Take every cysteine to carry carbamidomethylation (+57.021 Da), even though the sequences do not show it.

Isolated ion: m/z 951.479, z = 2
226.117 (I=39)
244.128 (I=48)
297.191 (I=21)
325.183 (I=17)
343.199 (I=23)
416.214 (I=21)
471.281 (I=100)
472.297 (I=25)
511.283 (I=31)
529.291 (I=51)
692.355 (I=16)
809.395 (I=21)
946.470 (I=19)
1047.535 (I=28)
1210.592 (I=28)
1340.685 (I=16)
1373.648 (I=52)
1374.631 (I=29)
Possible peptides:
#1 ATDKIYYTHSNHPGGLK - 90%
Modified residues: none; Calculated monoisotopic mass: 1900.9432 Da; Explained intensity: 70%; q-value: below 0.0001; Source protein: Large ribosomal subunit protein uL13 (rplM, A0A0H2UNF0); Location: 71-87; Species: Streptococcus pneumoniae; Neutral mass: 1900.943 Da
Fragment matches: [(244.128, "internal-DK"), (325.183, "internal-PGGL"), (416.214, "b4"), (471.281, "y5"), (511.283, "b5-H2O"), (529.291, "b5"), (692.355, "b6"), (946.470, "y9"), (1047.535, "y10"), (1210.592, "y11"), (1373.648, "y12")]

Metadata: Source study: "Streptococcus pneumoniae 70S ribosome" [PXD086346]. The material is from Streptococcus pneumoniae TIGR4. Experimental condition: strain: TIGR4; material: purified 70S ribosome; genotype: wild type; extract: in-gel trypsin digest, three gel slices. The proteins were cleaved with trypsin. Instrument of acquisition: Q Exactive HF.